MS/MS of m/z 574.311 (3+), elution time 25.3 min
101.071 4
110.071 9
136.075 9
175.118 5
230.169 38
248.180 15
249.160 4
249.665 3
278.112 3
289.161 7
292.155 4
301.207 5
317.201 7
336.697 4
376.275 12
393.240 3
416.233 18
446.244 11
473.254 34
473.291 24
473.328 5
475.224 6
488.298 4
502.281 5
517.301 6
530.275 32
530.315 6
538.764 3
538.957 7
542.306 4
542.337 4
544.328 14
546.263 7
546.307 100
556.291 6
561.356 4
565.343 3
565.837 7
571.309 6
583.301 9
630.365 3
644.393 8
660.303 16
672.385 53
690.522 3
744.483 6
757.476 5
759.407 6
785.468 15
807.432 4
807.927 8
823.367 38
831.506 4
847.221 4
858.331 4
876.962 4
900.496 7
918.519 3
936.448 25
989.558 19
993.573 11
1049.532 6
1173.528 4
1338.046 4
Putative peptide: K[TMT6plex]DAQILYNAGENR
How sure: 99%
Modifications: a TMT 6/10/11-plex tag on K1; Chemical formula: C71[13C]4H122N21[15N]O24; Bond coverage: 10 of 12; Taxon: Felis catus; Neutral mass: 1719.911 Da; Order not fixed by the main ion series: K1-D2, G10-E11
Fragment ions:
- 672.385: b4
- 823.367: y7
- 230.169: cleaved tag
- 936.448: y8
- 473.291: b2
- 660.303: y6
- 785.468: b5
- 544.328: b3
- 136.075: imm Y
- 644.393: a4
- 289.161: y2
- 546.263: y5
- 1049.532: y9
- 475.224: y4
- 757.476: a5
- 175.118: y1
- 336.697: b4++
- 101.071: imm Q
- 393.240: b5++

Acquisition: The sample derives from Felis catus. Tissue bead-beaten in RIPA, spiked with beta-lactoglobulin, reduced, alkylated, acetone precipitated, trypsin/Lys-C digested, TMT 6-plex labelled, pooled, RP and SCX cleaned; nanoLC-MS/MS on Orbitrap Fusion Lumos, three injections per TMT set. The sample: material: kidney medulla. Digestion was done with trypsin. The experiment used Orbitrap Fusion Lumos as its mass spectrometer.